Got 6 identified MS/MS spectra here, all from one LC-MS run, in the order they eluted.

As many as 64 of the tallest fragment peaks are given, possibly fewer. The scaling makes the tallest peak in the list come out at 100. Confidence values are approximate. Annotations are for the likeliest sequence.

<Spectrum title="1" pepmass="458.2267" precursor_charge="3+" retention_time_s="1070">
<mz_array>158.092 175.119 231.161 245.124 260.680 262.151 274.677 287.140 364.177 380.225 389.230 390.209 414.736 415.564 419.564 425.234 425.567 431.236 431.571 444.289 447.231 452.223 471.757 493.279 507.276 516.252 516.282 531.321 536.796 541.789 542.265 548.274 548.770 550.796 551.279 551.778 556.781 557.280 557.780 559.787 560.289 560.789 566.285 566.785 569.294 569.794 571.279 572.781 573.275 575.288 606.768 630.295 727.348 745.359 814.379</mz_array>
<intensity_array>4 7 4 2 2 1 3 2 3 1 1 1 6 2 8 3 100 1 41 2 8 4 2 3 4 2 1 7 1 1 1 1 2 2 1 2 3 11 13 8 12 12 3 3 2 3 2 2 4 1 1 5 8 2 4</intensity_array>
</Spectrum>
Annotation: precursor-H3PO4+++ (425.57), y9-H3PO4+ (727.35), y5+ (447.23), y1+ (175.12), b2-NH3+ (531.32), b6-H3PO4++ (414.74), y8-H3PO4+ (630.30), precursor-H2O+++ (452.22), b1++ (231.16), y10-H3PO4+ (814.38), b9-H3PO4++ (507.28), y1-NH3+ (158.09), y7-H3PO4+ (573.28), y9-H3PO4++ (364.18), b2++ (274.68), y2-NH3+ (245.12), b10-H3PO4++ (550.80), b8-H3PO4++ (471.76), y7-H3PO4++ (287.14), y6-H3PO4+ (516.25), y4+ (390.21), y2+ (262.15), b5++ (380.23)
Candidates:
1. (tmtpro)-RSPGGS(ph)GGASR, probability 99%
Modified residues: a TMTpro tag on the N-terminus and phosphorylation on S6
Molecular formula: C45[13C]7H91N18[15N]2O21P
Theoretical neutral mass: 1371.6581 Da
Precursor error: +0.1 ppm
Share of listed intensity explained: 55%
Protein: Endoplasmic reticulum metallopeptidase 1 (ERMP1, Q7Z2K6)
Species: Homo sapiens
Order not fixed by the main ion series: P3-G5, G8-A9

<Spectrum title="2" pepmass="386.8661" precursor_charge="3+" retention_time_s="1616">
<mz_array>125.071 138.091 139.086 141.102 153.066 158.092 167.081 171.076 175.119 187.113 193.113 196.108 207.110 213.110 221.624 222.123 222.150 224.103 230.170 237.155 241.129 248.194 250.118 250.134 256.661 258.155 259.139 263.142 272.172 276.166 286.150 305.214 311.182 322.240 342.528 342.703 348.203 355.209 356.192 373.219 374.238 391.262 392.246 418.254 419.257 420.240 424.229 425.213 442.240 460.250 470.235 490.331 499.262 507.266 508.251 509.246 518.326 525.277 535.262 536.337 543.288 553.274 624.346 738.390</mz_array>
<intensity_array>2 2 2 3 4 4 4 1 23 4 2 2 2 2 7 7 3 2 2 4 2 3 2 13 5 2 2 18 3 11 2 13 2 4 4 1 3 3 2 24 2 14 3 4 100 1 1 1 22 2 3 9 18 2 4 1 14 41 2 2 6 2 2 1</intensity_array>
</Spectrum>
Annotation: b1+ (419.26), y3+ (373.22), y1+ (175.12), y4-H3PO4+ (442.24), b2+ (518.33), a1+ (391.26), tag ion (305.21), y2+ (276.17), a2+ (490.33), y4-H3PO4++ (221.62), y5-H3PO4+ (543.29), y1-NH3+ (158.09), y3++ (187.11), y3-H2O+ (355.21), y2-NH3+ (259.14), y3-NH3+ (356.19), y2-H2O+ (258.16)
Candidates:
1. (tmtpro)-NVTS(ph)PTR, probability 95%
Modified residues: a TMTpro tag on the N-terminus and phosphorylation on S4
Molecular formula: C39[13C]7H81N12[15N]2O18P
Theoretical neutral mass: 1157.5766 Da
Precursor error: -0.1 ppm
Share of listed intensity explained: 57%
Protein: BTB/POZ domain-containing protein 10 (BTBD10, Q9BSF8)
Species: Homo sapiens
Order not fixed by the main ion series: T3-S4

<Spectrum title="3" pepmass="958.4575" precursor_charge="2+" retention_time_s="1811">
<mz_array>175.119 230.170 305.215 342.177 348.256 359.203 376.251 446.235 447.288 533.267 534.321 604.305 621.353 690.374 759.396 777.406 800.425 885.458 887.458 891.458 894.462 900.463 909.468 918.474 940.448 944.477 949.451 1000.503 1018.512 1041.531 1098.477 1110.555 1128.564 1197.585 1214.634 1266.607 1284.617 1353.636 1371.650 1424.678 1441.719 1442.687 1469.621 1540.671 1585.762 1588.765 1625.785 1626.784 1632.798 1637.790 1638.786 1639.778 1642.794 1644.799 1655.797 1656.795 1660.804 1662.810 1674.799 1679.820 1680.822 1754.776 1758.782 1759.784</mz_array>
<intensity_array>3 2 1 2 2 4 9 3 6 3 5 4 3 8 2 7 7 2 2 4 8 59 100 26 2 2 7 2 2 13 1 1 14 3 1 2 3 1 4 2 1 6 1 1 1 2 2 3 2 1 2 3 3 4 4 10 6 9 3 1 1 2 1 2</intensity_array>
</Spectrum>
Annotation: precursor-H3PO4++ (909.47), y12+ (1128.56), y11+ (1041.53), b1+ (376.25), b5-H3PO4+ (690.37), y8+ (800.43), precursor-H2O++ (949.45), b6-H3PO4+ (777.41), b2+ (447.29), y16-H3PO4+ (1442.69), b3+ (534.32), y15-H3PO4+ (1371.65), y6+ (604.31), y3+ (359.20), y5+ (533.27), y13-H3PO4+ (1197.59), y4+ (446.24), y1+ (175.12), y14-H3PO4+ (1284.62), b4+ (621.35), a1+ (348.26), b9-H3PO4+ (1018.51), y3-NH3+ (342.18), y10+ (944.48), y9+ (887.46), tag ion (305.22), y15+ (1469.62), y12-H2O+ (1110.56), b11-H3PO4+ (1214.63), b9-H2O+ (1098.48), y16+ (1540.67)
Candidates:
1. (tmtpro)-AASSS(ph)SPGSPVASSPSR, probability 90%
2. (tmtpro)-AASSSS(ph)PGSPVASSPSR, probability 5%
Positional isomers that this scan does not fully resolve.
Modified residues: a TMTpro tag on the N-terminus and phosphorylation on S5
Molecular formula: C69[13C]7H128N21[15N]2O32P
Theoretical neutral mass: 1914.9009 Da
Precursor error: -0.2 ppm
Share of listed intensity explained: 57%
Protein: Golgi-specific brefeldin A-resistance guanine nucleotide exchange factor 1 (GBF1, Q92538)
Species: Homo sapiens
Order not fixed by the main ion series: P10-V11, P15-S16

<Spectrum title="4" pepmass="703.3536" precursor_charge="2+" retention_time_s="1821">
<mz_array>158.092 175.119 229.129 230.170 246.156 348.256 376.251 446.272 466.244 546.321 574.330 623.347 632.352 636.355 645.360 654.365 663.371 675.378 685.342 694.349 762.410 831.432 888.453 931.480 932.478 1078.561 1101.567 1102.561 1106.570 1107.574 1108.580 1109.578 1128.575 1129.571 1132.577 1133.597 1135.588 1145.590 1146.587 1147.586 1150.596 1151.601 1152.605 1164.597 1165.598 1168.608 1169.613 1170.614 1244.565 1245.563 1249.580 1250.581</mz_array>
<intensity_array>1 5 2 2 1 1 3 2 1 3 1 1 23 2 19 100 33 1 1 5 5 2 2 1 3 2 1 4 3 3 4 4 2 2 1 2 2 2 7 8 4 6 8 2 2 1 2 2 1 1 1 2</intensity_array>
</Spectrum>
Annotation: precursor-H3PO4++ (654.37), y1+ (175.12), y7+ (762.41), precursor-H2O++ (694.35), b1+ (376.25), b3-H3PO4+ (546.32), y9-H3PO4+ (932.48), y8-H3PO4+ (831.43), y2-NH3+ (229.13), y4+ (446.27), y2+ (246.16), y6+ (675.38), a1+ (348.26), y1-NH3+ (158.09), y5+ (574.33)
Candidates:
1. (tmtpro)-ATS(ph)STQSLAR, probability 85%
2. (tmtpro)-AT(ph)SSTQSLAR, probability 10%
Positional isomers that this scan does not fully resolve.
Modified residues: a TMTpro tag on the N-terminus and phosphorylation on S3
Molecular formula: C48[13C]7H98N15[15N]2O23P
Theoretical neutral mass: 1404.6935 Da
Precursor error: -0.6 ppm
Share of listed intensity explained: 45%
Protein: Nuclear mitotic apparatus protein 1 (NUMA1, Q14980)
Species: Homo sapiens
Order not fixed by the main ion series: T2-S3, S7-L8

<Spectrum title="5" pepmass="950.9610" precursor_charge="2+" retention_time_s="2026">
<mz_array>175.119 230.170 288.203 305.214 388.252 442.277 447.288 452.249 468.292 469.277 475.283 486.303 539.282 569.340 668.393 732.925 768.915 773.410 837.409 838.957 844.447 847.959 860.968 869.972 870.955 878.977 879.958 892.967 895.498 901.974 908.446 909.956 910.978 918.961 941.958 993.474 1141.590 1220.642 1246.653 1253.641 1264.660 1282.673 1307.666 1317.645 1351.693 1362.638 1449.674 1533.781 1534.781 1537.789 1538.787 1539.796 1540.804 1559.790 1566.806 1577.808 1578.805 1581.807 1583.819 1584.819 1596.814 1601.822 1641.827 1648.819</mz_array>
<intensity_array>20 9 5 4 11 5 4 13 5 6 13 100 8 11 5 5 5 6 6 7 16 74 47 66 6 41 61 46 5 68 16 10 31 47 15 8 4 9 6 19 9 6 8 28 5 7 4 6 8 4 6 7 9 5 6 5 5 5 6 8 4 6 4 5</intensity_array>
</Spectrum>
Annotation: y4+ (486.30), precursor-H3PO4++ (901.97), precursor-CH4SO++ (918.96), b11-H3PO4+ (1317.65), y1+ (175.12), b7+ (908.45), b7-CH4SO+ (844.45), precursor-H2O++ (941.96), b1+ (452.25), b2-CH4SO+ (475.28), y5-H3PO4+ (569.34), y13-H3PO4+ (1264.66), y8+ (993.47), b2+ (539.28), y13+ (1362.64), b6+ (837.41), y4-NH3+ (469.28), b6-CH4SO+ (773.41), y8-H3PO4+ (895.50), y4-H2O+ (468.29), y2+ (288.20), y14-H3PO4+ (1351.69), tag ion (305.21), y14+ (1449.67)
Candidates:
1. (tmtpro)-M(ox)SPSGGAPQTT(ph)PTLR, probability 95%
Modified residues: a TMTpro tag on the N-terminus, oxidation on M1 and phosphorylation on T11
Molecular formula: C70[13C]7H131N20[15N]2O29PS
Theoretical neutral mass: 1899.9086 Da
Precursor error: -0.6 ppm
Share of listed intensity explained: 42%
Protein: Uncharacterized protein KIAA1671 (KIAA1671, Q9BY89)
Species: Homo sapiens
Order not fixed by the main ion series: P3-G6, P8-T11, P12-T13

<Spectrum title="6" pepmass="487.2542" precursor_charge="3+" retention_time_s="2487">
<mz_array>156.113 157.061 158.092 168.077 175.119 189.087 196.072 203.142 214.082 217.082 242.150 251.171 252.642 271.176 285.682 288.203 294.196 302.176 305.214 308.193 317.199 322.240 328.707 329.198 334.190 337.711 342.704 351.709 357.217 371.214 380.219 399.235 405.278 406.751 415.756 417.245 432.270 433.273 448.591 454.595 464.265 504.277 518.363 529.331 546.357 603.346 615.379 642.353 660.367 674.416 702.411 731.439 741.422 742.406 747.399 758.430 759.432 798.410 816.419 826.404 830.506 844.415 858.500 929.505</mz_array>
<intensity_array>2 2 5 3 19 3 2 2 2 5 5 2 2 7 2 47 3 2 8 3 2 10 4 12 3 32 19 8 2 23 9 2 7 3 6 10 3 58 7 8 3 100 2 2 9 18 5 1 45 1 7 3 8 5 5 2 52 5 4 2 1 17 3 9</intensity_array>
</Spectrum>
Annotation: y4+ (504.28), b1+ (433.27), b5-H3PO4+ (759.43), y2+ (288.20), y6+ (660.37), y1+ (175.12), y5+ (603.35), y3+ (417.25), b2+ (546.36), y9-H3PO4+ (929.51), precursor-H3PO4+++ (454.60), tag ion (305.21), y2-NH3+ (271.18), a1+ (405.28), b4-H3PO4+ (702.41), internal-SE (217.08), y7+ (747.40), b3-H3PO4+ (615.38), y1-NH3+ (158.09), y8-H3PO4+ (816.42), internal-SE-CO (189.09), b6-H3PO4+ (858.50), y4++ (252.64), b2-NH3+ (529.33), y3-H2O+ (399.24), a2+ (518.36), y5++ (302.18), y6-H2O+ (642.35)
Candidates:
1. (tmtpro)-QLS(ph)SGVSEIR, probability 95%
Modified residues: a TMTpro tag on the N-terminus and phosphorylation on S3
Molecular formula: C52[13C]7H104N15[15N]2O23P
Theoretical neutral mass: 1458.7404 Da
Precursor error: +0.2 ppm
Share of listed intensity explained: 67%
Protein: Heat shock protein beta-1 (HSPB1, P04792)
Species: Homo sapiens
Order not fixed by the main ion series: none

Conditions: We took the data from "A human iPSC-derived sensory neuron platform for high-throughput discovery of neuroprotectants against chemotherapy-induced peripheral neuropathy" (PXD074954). Organism(s): Homo sapiens. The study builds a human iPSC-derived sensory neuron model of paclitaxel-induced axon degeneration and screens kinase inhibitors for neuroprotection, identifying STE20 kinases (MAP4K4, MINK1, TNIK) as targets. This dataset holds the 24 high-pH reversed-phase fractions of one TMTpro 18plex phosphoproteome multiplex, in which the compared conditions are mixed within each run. Recorded for this sample: run type: fraction series; extract: Fe-NTA phosphopeptide enrichment; fraction: 21. The digestion used trypsin. Note that the data were acquired on Orbitrap Ascend with HCD fragmentation.